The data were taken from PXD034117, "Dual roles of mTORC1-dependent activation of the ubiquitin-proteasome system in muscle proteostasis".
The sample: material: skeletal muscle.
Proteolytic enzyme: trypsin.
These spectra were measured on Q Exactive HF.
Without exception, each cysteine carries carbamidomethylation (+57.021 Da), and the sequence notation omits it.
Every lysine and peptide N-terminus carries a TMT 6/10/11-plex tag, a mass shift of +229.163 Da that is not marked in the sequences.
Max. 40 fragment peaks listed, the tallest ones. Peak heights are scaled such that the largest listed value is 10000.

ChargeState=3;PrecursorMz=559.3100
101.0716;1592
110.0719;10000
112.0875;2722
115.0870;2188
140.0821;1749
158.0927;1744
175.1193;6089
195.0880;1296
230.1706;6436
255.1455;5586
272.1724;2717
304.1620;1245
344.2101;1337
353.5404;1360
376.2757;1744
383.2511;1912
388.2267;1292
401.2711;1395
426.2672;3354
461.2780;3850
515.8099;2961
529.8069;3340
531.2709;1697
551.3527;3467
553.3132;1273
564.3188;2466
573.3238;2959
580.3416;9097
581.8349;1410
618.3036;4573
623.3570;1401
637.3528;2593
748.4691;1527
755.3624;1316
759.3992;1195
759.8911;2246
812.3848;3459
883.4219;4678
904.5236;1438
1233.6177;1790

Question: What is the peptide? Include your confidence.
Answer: {"GRPGPVAGHSQMPR": "99%"}

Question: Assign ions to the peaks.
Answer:
  101.0716 Q immonium
  110.0719 H immonium
  112.0875 R-NH3 immonium
  158.0927 y1-NH3
  175.1193 y1
  195.0880 GH internal
  230.1706 intact tag
  255.1455 y2-NH3
  272.1724 y2
  426.2672 b2-NH3
  461.2780 b8++
  529.8069 b9++
  531.2709 y4
  564.3188 b10-H2O++
  573.3238 b10++
  580.3416 b4-NH3
  618.3036 y5
  637.3528 b11++
  755.3624 y6
  812.3848 y7
  883.4219 y8
  904.5236 b8-NH3
  1233.6177 y12